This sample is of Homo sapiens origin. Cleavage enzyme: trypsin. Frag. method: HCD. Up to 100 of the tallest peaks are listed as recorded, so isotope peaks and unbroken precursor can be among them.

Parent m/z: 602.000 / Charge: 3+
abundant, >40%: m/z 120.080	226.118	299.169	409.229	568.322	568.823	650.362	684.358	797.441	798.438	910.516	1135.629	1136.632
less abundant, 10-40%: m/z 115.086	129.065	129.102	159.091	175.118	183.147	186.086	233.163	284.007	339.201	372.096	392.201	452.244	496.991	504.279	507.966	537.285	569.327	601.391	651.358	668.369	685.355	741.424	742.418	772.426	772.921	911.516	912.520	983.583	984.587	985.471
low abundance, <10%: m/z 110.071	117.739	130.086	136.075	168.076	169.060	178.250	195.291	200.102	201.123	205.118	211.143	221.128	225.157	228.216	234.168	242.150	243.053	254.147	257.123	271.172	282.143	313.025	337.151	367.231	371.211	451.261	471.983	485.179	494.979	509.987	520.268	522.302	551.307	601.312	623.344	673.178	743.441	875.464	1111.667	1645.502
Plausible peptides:
* QGILGAQPQLIFQPHR selected as M+1	tentative
* QGILGAQ(deam)PQLIFQPHR	speculative
A deamidated peptide is hard to tell from a heavier isotope of the unmodified one.
Species: Homo sapiens
Peak labels for the leading candidate: 175.118 is y1; 409.229 is y3; 205.118 is y3 2+; 537.285 is y4; 684.358 is y5; 797.441 is y6; 910.516 is y7; 1135.629 is y9; 568.322 is y9 2+; 186.086 is b2; 299.169 is b3; 668.369 is b7; 392.201 is y3-NH3; 520.268 is y4-NH3; 168.076 is b2-H2O; 169.060 is b2-NH3; 282.143 is b3-NH3; 451.261 is b5-H2O; 452.244 is b5-NH3; 522.302 is b6-H2O; 650.362 is b7-H2O; 875.464 is b9-H2O; 271.172 is a3; 129.065 is int(GA); 200.102 is int(AQ); 226.118 is int(QP); 242.150 is int(QL); 257.123 is int(GAQ); 339.201 is int(PQL); 110.071 is Imm-H; 120.080 is Imm-F; 568.823 is y9 2+ 13C; 569.327 is y9 2+ 13C2; 685.355 is y5 13C; 798.438 is y6 13C; 911.516 is y7 13C; 912.520 is y7 13C2; 1136.632 is y9 13C